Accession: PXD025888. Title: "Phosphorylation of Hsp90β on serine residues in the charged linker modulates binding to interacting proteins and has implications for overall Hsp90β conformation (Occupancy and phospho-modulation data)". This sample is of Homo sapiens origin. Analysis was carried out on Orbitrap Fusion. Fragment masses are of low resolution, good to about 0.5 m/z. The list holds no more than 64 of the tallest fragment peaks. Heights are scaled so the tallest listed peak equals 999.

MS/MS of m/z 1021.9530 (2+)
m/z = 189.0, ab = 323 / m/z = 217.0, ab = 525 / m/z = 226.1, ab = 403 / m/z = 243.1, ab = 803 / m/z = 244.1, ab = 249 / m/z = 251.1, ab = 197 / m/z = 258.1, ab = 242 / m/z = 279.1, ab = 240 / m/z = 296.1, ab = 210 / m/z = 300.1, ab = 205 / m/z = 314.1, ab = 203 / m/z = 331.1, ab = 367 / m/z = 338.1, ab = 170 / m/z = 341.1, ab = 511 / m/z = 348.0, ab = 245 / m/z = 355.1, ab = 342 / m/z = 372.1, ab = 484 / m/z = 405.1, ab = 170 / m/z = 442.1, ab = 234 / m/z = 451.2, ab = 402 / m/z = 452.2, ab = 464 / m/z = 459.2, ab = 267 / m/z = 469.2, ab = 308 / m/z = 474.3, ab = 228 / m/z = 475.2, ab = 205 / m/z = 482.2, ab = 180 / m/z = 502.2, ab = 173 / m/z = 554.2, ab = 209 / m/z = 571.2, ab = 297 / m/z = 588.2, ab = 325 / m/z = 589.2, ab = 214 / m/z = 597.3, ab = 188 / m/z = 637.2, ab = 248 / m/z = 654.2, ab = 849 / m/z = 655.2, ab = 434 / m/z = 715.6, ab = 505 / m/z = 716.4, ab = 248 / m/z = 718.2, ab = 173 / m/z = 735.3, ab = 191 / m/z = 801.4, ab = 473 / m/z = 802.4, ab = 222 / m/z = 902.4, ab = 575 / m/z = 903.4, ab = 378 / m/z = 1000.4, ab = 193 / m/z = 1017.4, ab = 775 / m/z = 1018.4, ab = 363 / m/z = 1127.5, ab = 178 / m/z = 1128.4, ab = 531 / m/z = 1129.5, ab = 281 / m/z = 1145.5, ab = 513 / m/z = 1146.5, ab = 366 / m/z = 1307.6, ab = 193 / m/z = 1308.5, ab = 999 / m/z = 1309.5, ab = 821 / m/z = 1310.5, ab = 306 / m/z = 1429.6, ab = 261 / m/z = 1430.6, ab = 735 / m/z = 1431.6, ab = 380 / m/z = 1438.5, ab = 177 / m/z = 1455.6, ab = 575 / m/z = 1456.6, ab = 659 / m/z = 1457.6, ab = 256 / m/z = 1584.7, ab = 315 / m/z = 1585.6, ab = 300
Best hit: SENQEFYQDTFGQQWK(+8), 0.99
Modifications: a heavy SILAC label on K16
Elemental formula: C85[13C]6H123N21[15N]2O31
Calculated monoisotopic mass: 2041.8897 Da
Precursor mass error: +0.8 ppm
Intensity explained: 57%
Cleavages seen: 13 of 15
From protein: Heterogeneous nuclear ribonucleoprotein Q (SYNCRIP, O60506)
Location: 608-623
Species: Homo sapiens
Neutral mass: 2041.891 Da
Annotation: 341.1 y2 | 469.2 y3 | 597.3 y4 | 654.2 y5 | 801.4 y6 | 902.4 y7 | 1017.4 y8 | 1145.5 y9 | 1308.5 y10 | 1455.6 y11 | 1584.7 y12 | 217.0 b2 | 331.1 b3 | 459.2 b4 | 588.2 b5 | 735.3 b6 | 451.2 y3-18 | 637.2 y5-17 | 1000.4 y8-17 | 1127.5 y9-18 | 1438.5 y11-17 | 314.1 b3-17 | 442.1 b4-17 | 571.2 b5-17 | 718.2 b6-17 | 189.0 a2 | 655.2 y5+i | 802.4 y6+i | 903.4 y7+i | 1018.4 y8+i | 1146.5 y9+i | 1309.5 y10+i | 1585.6 y12+i